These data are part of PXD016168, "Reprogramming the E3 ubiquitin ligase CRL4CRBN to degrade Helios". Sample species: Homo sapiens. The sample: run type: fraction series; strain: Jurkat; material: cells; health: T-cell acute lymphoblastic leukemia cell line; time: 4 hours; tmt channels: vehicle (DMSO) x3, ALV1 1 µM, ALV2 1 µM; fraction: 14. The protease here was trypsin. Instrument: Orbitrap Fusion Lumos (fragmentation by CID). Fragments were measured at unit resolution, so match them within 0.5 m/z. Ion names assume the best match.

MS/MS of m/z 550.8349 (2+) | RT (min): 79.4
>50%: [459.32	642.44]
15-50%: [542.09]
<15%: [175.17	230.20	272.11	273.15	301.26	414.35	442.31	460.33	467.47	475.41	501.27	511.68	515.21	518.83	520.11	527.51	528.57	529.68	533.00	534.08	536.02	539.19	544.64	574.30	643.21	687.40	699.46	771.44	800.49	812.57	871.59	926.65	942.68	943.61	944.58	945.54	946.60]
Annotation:
175.17: y1
230.20: y4(2+)
272.11: y2-NH3
301.26: b1
414.35: b2
442.31: y4-NH3
459.32: y4
460.33: y4 isotope
527.51: b3
528.57: b3 isotope
542.09: precursor-H2O(2+)
574.30: y5
642.44: b4
687.40: y6
699.46: b5
800.49: y7
812.57: b6
926.65: b7
Proposed sequence: [TMT6plex]-ALLDGLNR (99%)
Mods: a TMT 6/10/11-plex tag on the N-terminus | Mass error: -0.0 ppm | From protein: Cytoplasmic tRNA 2-thiolation protein 1 (CTU1, Q7Z7A3) | Stretches of unproven order: none